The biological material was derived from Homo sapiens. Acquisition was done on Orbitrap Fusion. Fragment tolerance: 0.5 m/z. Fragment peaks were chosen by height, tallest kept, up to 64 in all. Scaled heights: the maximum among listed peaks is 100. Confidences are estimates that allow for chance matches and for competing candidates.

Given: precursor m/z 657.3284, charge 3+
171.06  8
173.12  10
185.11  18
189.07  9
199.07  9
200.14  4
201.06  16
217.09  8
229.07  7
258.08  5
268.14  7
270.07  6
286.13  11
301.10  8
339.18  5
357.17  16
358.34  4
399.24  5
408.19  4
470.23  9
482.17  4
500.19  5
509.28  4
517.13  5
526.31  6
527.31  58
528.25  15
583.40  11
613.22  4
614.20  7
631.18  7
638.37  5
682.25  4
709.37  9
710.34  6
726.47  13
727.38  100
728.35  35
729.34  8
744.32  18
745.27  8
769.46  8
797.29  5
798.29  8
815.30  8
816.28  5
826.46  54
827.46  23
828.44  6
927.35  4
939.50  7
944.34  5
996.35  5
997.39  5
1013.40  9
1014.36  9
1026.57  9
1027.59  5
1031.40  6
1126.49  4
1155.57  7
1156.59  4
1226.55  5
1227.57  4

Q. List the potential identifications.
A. DTNGENIAESLVAEGLATR(+10)
Certainty: 99%

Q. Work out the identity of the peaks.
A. 185.11 (y1), 189.07 (a2), 199.07 (b2-H2O), 217.09 (b2), 268.14 (y2-H2O), 286.13 (y2), 339.18 (y3-H2O), 357.17 (y3), 358.34 (y3 M+1), 470.23 (y4 or y9 2+), 500.19 (b5-NH3), 509.28 (y5-H2O), 517.13 (b5), 527.31 (y5), 528.25 (y5 M+1), 631.18 (b6), 638.37 (y6-H2O), 709.37 (y7-H2O), 727.38 (y7), 728.35 (y7 M+1), 744.32 (b7), 745.27 (b7 M+1), 797.29 (b8-H2O), 815.30 (b8), 816.28 (b8 M+1), 826.46 (y8), 827.46 (y8 M+1), 927.35 (b9-NH3), 939.50 (y9), 944.34 (b9), 1013.40 (b10-H2O), 1014.36 (b10-NH3), 1026.57 (y10), 1027.59 (y10 M+1), 1031.40 (b10), 1126.49 (b11-H2O), 1155.57 (y11), 1156.59 (y11 M+1)